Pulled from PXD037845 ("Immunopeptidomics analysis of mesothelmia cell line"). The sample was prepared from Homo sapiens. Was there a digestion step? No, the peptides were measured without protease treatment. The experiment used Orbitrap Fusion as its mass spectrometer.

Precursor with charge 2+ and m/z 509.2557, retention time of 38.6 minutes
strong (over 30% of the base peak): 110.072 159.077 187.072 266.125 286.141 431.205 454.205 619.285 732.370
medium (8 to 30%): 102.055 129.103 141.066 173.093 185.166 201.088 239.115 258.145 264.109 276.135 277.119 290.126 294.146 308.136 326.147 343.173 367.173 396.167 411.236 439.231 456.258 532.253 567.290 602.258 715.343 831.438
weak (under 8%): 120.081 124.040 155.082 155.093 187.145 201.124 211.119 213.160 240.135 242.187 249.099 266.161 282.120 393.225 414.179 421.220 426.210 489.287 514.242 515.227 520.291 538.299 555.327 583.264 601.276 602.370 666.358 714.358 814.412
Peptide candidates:
1. GEVISTHQF	99%
PTMs: none
Elemental formula: C45H68N12O15
Precursor error: +4.1 ppm
Observed mass: 1016.497 Da
Assigned peaks:
- y2, 294.146
- y3, 431.205
- y4, 532.253
- y5, 619.285
- y6, 732.370
- y7, 831.438
- b2, 187.072
- b3, 286.141
- y2-H2O, 276.135
- y2-NH3, 277.119
- y3-NH3, 414.179
- y4-H2O, 514.242
- y4-NH3, 515.227
- y5-H2O, 601.276
- y5-NH3, 602.258
- y6-H2O, 714.358
- y6-NH3, 715.343
- y7-NH3, 814.412
- a2, 159.077
- a3, 258.145
- int. VI-CO, 185.166
- int. IS, 201.124
- int. TH-CO, 211.119
- int. VI, 213.160
- int. TH, 239.115
- int. HQ, 266.125
- int. STH-H2O, 308.136
- int. STH, 326.147
- int. THQ, 367.173
- int. ISTH, 439.231
- int. STHQ, 454.205
- E immonium, 102.055
- H immonium, 110.072
- F immonium, 120.081